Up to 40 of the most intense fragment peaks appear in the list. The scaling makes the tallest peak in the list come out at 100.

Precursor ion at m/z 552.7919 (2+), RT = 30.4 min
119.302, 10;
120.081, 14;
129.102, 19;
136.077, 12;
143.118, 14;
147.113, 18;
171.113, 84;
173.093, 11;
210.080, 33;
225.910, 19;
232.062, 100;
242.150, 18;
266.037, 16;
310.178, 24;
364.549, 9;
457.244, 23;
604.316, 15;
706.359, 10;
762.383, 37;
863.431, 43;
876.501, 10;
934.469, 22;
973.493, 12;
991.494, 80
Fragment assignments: y_1 = 147.11 | y_2 = 310.18 | y_3 = 457.24 | y_4 = 604.32 | y_6 = 762.38 | y_7 = 863.43 | y_8 = 934.47 | y_9 = 991.49 | b_2 = 171.11 | b_3 = 242.15 | y_1-H2O = 129.10 | a_2 = 143.12 | internal-AT = 173.09 | imm. F = 120.08 | imm. Y = 136.08
Best candidate: LGATGTFFYK
Reliability: very strong, 99%
Modifications: none | Calculated mass: 1103.5651 Da | Intensity explained: 66% | Backbone bonds with an ion: 8 of 9 | Neutral mass: 1103.569 Da | Residues whose order the peaks leave open: G5-T6

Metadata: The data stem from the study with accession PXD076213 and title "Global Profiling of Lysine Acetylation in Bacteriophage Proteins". Cleavage enzyme: trypsin. Peptides were fragmented with HCD and the spectra were recorded on Q Exactive HF.